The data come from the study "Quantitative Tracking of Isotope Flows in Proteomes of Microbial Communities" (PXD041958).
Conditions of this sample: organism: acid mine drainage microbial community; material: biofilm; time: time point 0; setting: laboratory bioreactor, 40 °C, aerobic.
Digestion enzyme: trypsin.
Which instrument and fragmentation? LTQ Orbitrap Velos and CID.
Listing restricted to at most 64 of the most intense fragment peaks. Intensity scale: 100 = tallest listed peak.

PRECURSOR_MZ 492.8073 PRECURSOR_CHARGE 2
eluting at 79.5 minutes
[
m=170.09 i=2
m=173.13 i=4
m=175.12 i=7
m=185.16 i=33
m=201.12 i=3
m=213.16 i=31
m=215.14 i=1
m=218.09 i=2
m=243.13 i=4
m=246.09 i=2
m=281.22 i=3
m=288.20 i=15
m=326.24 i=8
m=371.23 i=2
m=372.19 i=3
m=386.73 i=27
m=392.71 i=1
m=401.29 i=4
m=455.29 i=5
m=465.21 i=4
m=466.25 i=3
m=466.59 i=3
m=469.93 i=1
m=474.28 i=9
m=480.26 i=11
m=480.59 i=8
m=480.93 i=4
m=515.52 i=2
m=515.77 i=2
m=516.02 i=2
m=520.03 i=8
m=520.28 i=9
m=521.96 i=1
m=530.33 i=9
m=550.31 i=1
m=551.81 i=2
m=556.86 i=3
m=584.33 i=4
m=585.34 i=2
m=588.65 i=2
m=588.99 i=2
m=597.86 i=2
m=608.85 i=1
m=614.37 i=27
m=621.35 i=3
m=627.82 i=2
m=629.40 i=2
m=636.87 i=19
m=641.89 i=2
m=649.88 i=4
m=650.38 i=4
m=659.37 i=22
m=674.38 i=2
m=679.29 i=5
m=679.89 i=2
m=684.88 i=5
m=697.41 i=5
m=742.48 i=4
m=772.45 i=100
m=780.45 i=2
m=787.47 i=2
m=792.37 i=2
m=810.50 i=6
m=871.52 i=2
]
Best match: LVIEEILR
P(correct): 99%
Mods: none
Elemental formula: C45H81N11O13
Calculated mass: 983.6015 Da
Mass error: -1.5 ppm
Share of listed intensity explained: 60%
Bonds covered: 7 of 7
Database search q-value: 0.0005
Observed mass: 983.600 Da
Residues whose order the peaks leave open: none
Fragment assignments: [(772.45, "y6"), (185.16, "a2"), (213.16, "b2"), (386.73, "y6^2"), (659.37, "y5"), (288.20, "y2"), (530.33, "y4"), (326.24, "b3"), (175.12, "y1"), (810.50, "b7"), (697.41, "b6"), (455.29, "b4"), (401.29, "y3"), (584.33, "b5"), (243.13, "int(IE)"), (871.52, "y7"), (215.14, "int(IE-CO)")]